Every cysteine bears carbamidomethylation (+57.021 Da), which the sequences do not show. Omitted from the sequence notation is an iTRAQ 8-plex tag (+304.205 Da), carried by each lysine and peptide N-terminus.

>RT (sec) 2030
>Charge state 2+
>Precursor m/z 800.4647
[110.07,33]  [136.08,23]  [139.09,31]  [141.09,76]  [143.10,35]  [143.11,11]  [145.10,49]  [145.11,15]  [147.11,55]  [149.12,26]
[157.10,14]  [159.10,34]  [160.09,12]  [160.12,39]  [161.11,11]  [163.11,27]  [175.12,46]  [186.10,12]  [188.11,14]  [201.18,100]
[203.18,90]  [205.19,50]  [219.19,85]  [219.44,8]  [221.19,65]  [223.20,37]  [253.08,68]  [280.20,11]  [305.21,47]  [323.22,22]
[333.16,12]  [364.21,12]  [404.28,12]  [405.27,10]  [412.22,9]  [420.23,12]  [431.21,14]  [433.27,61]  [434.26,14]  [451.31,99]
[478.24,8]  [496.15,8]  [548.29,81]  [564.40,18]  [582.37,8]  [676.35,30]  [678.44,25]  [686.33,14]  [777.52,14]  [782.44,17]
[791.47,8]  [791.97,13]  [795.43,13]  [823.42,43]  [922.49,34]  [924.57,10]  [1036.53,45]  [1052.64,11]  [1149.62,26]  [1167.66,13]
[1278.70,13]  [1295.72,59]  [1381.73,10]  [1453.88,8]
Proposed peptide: QDQFVNIK
Assignment confidence: 0.99
Chemical formula: C58[13C]14H118N18[15N]2O20; Matched intensity: 29%; Backbone bonds with an ion: 7 of 7; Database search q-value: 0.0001; Measured neutral mass: 1598.915 Da; Specificity: one end was not made by the enzyme
Peak labels: 405.27 [a1], 433.27 [b1], 451.31 [y1], 548.29 [b2], 564.40 [y2], 676.35 [b3], 678.44 [y3], 777.52 [y4], 791.47 [precursor-H2O 2+], 791.97 [precursor-NH3 2+], 795.43 [a4], 823.42 [b4], 922.49 [b5], 924.57 [y5], 1036.53 [b6], 1052.64 [y6], 1149.62 [b7], 1167.66 [y7]

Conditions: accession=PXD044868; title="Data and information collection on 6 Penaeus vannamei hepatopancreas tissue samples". The sample originates from Penaeus vannamei. Sample details: material: hepatopancreas; treatment: white spot syndrome virus infection; time: 12 h post infection. Digestion was done with trypsin. The experiment used Q Exactive HF as its mass spectrometer.